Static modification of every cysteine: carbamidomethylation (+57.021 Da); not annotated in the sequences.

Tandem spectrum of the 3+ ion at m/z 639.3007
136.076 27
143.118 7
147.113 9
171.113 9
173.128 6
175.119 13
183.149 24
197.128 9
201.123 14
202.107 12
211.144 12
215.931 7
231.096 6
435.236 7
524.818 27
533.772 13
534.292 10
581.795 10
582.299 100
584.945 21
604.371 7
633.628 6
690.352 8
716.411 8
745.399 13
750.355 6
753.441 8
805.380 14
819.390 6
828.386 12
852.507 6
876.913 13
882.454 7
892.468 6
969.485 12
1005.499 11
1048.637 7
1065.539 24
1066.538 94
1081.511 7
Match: YPSLSLHGIEGAFSGSGAK plus a calcium ion in place of two protons (+37.947 Da), site not determined (uncertain)
Assigned peaks:
136.076 → imm(Y)
147.113 → y1
201.123 → y2-NH3
584.945 → y18+++
633.628 → precursor-NH3+++
819.390 → y17-H2O++
828.386 → y17++
876.913 → y18++

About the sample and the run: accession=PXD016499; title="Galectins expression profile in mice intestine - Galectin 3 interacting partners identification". Sample origin: Mus musculus. Protease: trypsin. Fragmentation was carried out by HCD.